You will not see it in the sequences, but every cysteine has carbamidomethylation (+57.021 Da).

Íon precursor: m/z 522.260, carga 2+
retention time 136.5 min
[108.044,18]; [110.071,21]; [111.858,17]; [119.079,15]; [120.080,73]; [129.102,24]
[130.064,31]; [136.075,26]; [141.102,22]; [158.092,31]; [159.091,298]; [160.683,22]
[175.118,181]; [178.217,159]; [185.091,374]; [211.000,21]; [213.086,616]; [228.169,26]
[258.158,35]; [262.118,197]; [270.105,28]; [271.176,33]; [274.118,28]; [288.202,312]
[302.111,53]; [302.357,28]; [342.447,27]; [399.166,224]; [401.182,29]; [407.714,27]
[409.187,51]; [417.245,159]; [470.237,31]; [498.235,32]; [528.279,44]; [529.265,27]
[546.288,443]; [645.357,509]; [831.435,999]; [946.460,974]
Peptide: PDWVEELR
P(correct): 99%
Formula: C47H70N12O15
Backbone bonds with an ion: 7 of 7
Organism: Homo sapiens
Neutral mass: 1042.505 Da
Specificity: one end was not made by the enzyme
Order not fixed by the main ion series: none
Assigned peaks: 175.118 [y1]; 288.202 [y2]; 417.245 [y3]; 546.288 [y4]; 645.357 [y5]; 831.435 [y6]; 946.460 [y7]; 213.086 [b2]; 399.166 [b3]; 498.235 [b4]; 158.092 [y1-NH3]; 271.176 [y2-NH3]; 528.279 [y4-H2O]; 529.265 [y4-NH3]; 185.091 [a2]; 470.237 [a4]; 274.118 [DW-CO internal]; 302.111 [DW internal]; 401.182 [DWV internal]; 159.091 [imm. W]

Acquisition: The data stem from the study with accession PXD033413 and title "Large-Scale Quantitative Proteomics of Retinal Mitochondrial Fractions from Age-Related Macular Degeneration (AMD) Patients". Species of origin: Homo sapiens. Recorded for this sample: material: retinal pigment epithelium, organelle-enriched fraction; clinical group: early AMD (Minnesota Grading System stage 2). enzyme=trypsin. The measurements were made on Orbitrap Fusion Lumos.